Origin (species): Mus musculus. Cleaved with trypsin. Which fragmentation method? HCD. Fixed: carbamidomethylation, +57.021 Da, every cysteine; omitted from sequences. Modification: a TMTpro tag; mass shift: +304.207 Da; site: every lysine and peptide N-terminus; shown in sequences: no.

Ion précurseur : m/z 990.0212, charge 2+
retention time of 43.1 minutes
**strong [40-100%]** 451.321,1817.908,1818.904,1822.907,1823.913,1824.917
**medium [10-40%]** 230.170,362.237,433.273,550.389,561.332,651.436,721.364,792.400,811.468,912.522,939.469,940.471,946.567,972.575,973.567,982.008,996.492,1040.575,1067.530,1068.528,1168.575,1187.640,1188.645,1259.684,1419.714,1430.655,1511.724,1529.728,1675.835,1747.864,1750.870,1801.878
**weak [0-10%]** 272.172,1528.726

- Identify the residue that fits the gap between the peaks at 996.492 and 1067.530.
  Peak-to-peak difference 71.038; matches alanine (A), residue mass 71.037.

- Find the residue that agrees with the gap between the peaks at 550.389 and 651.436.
  A residue mass of 101.048, that of threonine (T), matches the observed gap of 101.047.

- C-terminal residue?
  Lysine, symbol K.

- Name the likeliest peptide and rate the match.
  #1 GAQCAFGATCTVK (99%)

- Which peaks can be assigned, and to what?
  362.237 b(1), 433.273 b(2), 451.321 y(1), 550.389 y(2), 561.332 b(3), 651.436 y(3), 721.364 b(4), 792.400 b(5), 811.468 y(4), 912.522 y(5), 939.469 b(6), 940.471 b(6) 13C, 996.492 b(7), 1040.575 y(7), 1067.530 b(8), 1068.528 b(8) 13C, 1168.575 b(9), 1187.640 y(8), 1528.726 b(12)